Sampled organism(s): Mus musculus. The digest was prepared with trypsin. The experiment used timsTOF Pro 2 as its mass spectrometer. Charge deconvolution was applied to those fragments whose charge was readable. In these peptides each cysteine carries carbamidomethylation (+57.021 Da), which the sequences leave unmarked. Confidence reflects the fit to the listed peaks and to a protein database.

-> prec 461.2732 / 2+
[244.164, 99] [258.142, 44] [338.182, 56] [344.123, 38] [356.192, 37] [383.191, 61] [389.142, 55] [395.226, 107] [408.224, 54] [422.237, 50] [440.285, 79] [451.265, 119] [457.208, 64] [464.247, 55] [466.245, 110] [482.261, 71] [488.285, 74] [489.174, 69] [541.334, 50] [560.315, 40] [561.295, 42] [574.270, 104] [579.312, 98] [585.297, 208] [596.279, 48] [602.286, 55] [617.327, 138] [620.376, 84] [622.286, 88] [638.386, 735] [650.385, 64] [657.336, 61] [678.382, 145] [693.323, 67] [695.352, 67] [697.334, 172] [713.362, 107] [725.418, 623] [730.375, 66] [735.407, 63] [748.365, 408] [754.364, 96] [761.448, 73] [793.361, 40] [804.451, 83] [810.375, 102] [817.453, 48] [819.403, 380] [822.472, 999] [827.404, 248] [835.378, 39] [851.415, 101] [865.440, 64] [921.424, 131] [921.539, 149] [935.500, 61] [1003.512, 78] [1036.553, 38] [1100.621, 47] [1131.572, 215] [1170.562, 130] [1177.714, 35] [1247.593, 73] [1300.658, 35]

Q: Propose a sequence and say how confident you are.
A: VPSPTPVPK
Assignment confidence: secure, 99%

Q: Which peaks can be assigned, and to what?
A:
- 244.164: y2
- 383.191: internal PSPT
- 395.226: internal PTPV
- 440.285: y4
- 464.247: b5-H2O
- 482.261: b5
- 541.334: y5
- 579.312: b6
- 620.376: y6-H2O
- 638.386: y6
- 650.385: a7
- 678.382: b7
- 725.418: y7
- 822.472: y8
- 921.539: p

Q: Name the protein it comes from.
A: Serine/arginine repetitive matrix protein 2 (Srrm2, Q8BTI8), residues 2533 to 2541.

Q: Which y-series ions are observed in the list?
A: y2, y4, y5, y6, y7 and y8.

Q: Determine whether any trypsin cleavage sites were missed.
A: It has none.